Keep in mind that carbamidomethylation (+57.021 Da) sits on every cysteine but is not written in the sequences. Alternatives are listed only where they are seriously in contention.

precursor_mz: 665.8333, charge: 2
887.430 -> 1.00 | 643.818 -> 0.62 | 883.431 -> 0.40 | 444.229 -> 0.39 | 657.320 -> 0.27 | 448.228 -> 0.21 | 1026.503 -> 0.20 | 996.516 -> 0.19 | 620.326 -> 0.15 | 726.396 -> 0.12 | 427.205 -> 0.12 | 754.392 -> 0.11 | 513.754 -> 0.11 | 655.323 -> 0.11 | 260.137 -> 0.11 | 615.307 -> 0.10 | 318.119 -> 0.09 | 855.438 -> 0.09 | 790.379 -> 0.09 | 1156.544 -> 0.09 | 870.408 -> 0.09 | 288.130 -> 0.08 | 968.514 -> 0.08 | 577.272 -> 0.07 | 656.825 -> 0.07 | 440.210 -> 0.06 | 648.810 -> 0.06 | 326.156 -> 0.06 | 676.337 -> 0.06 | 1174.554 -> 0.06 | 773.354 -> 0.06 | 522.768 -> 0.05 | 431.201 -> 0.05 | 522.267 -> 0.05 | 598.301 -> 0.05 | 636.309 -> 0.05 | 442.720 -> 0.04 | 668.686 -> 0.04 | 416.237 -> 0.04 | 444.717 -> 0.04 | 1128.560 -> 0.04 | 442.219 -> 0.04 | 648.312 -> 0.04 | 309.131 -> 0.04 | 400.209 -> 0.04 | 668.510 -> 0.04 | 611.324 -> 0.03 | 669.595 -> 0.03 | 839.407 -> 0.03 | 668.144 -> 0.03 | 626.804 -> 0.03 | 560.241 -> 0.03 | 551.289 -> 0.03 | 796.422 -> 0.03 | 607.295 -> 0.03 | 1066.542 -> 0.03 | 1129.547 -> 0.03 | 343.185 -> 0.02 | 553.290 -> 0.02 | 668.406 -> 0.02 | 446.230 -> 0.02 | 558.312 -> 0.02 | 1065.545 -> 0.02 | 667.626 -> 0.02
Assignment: TWRPNVELCR
How sure: 99%
Mods: only the fixed ones
Calculated monoisotopic mass: 1329.6612 Da
Error: -6.9 ppm
Intensity explained: 72%
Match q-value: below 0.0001
Neutral mass: 1329.652 Da
Residues the ladder does not order: none
Peak identities:
| m/z | ion |
|---|---|
| 448.23 | y3 |
| 577.27 | y4 |
| 676.34 | y5 |
| 790.38 | y6 |
| 887.43 | y7 |
| 522.27 | y8 2+ |
| 615.31 | y9 2+ |
| 288.13 | b2 |
| 444.23 | b3 |
| 655.32 | b5 |
| 754.39 | b6 |
| 883.43 | b7 |
| 442.22 | b7 2+ |
| 996.52 | b8 |
| 1156.54 | b9 |
| 318.12 | y2-NH3 |
| 431.20 | y3-NH3 |
| 560.24 | y4-NH3 |
| 773.35 | y6-NH3 |
| 870.41 | y7-NH3 |
| 1026.50 | y8-NH3 |
| 513.75 | y8-NH3 2+ |
| 427.21 | b3-NH3 |
| 260.14 | a2 |
| 416.24 | a3 |
| 726.40 | a6 |
| 855.44 | a7 |
| 968.51 | a8 |
| 656.83 | precursor-H2O 2+ |
| 657.32 | precursor-NH3 2+ |
| 343.19 | int(WR) |
| 440.21 | int(PNVE) |
| 553.29 | int(PNVEL) |
| 522.77 | y8 2+ 13C |

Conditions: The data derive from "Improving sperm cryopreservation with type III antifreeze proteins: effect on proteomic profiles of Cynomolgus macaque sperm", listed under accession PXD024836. Experimental condition: organism: Macaca fascicularis; material: sperm. Cleavage enzyme: trypsin. Mass spectrometer used: timsTOF Pro.